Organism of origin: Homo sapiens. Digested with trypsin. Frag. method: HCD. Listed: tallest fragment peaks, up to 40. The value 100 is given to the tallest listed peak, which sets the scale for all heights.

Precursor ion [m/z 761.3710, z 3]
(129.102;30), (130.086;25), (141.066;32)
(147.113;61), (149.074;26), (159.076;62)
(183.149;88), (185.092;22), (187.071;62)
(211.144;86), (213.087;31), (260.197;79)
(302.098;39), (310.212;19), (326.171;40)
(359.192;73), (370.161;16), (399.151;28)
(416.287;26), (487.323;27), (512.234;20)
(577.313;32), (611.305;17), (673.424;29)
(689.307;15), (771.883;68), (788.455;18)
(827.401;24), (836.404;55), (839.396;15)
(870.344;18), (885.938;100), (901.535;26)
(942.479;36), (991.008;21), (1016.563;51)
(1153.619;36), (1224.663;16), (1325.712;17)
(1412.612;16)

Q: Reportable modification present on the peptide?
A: Yes. Reportable: carbamidomethylation on C9.

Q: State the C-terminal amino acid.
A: Lysine (K).

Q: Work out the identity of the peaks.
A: 147.113 [y1 +K], 260.197 [y2 +L], 416.287 [y4 +GV], 487.323 [y5 +A], 673.424 [y7 +SV], 788.455 [y8 +D], 901.535 [y9 +L], 1016.563 [y10 +D], 1153.619 [y11 +H], 577.313 [y11^2+], 1224.663 [y12 +A], 1325.712 [y13 +T], 771.883 [y15^2+ +GC[Carbamidomethyl]], 836.404 [y16^2+ +E], 885.938 [y17^2+ +V], 942.479 [y18^2+ +L], 991.008 [y19^2+ +P], 187.071 [b2 +GE], 302.098 [b3 +D], 399.151 [b4 +P], 512.234 [b5 +L], 611.305 [b6 +V], 129.102 [y1-H2O], 130.086 [y1-NH3], 827.401 [y16-H2O^2+], 159.076 [a2], 183.149 [PL-CO internal], 185.092 [DP-CO internal], 211.144 [PL internal], 213.087 [DP internal], 310.212 [PLV internal], 326.171 [DPL internal]

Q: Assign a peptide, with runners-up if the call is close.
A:
1) GEDPLVEGC[Carbamidomethyl]TAHDLDSVAGVLK (99%)